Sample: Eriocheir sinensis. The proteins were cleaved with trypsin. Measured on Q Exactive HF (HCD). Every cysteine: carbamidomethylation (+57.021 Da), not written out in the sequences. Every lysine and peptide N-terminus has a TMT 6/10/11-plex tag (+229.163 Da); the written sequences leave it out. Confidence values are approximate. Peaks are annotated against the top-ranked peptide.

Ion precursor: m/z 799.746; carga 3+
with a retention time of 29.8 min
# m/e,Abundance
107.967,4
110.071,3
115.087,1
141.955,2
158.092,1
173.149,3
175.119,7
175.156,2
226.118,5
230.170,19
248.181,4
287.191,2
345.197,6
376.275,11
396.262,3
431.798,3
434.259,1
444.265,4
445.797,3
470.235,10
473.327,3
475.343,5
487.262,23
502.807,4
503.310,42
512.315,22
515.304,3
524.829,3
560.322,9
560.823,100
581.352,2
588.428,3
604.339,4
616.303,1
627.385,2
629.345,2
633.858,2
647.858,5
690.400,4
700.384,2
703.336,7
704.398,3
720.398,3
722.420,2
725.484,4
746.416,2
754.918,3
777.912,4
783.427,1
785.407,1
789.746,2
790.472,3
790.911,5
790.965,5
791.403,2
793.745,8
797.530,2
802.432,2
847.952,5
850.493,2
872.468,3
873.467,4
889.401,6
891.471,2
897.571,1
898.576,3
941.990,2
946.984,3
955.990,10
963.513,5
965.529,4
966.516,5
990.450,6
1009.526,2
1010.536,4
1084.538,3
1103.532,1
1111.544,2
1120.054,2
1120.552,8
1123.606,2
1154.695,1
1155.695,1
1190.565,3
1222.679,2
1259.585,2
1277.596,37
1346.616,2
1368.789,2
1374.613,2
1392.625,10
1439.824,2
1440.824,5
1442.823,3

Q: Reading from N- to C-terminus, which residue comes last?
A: R, arginine.

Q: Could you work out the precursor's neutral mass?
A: In daltons, 2396.216, from (m/z − 1.00728) × 3.

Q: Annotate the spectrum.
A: 158.092 = y1-NH3, 175.119 = y1, 226.118 = PQ internal, 230.170 = tag ion, 287.191 = b1, 396.262 = b3^2+, 434.259 = b2, 445.797 = b4^2+, 470.235 = y4-NH3, 487.262 = y4, 503.310 = b5^2+, 560.823 = b6^2+, 604.339 = b7^2+, 616.303 = y5, 647.858 = b8^2+, 703.336 = y6, 704.398 = b9^2+, 754.918 = b10^2+, 783.427 = b11^2+, 793.745 = precursor-H2O^3+, 847.952 = b12^2+, 889.401 = y8, 891.471 = b13^2+, 946.984 = b14-H2O^2+, 955.990 = b14^2+, 990.450 = y9, 1103.532 = y10, 1190.565 = y11, 1259.585 = y12-H2O, 1277.596 = y12, 1374.613 = y13-H2O, 1392.625 = y13

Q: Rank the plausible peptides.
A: GFKVDN[+0.9840]SSLTGESEPQSR (0.99)

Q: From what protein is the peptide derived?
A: Sodium/potassium-transporting ATPase subunit alpha (R4VGQ9), residues 224 to 241.

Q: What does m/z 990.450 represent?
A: The signal at m/z 990.450 corresponds to y9, namely the last 9 residues (TGESEPQSR), charge 1+.

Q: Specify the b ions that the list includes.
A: b1, b2, b3, b4, b5, b6, b7, b8, b9, b10, b11, b12, b13 and b14.

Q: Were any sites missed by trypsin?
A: The sequence shows 1: after K3.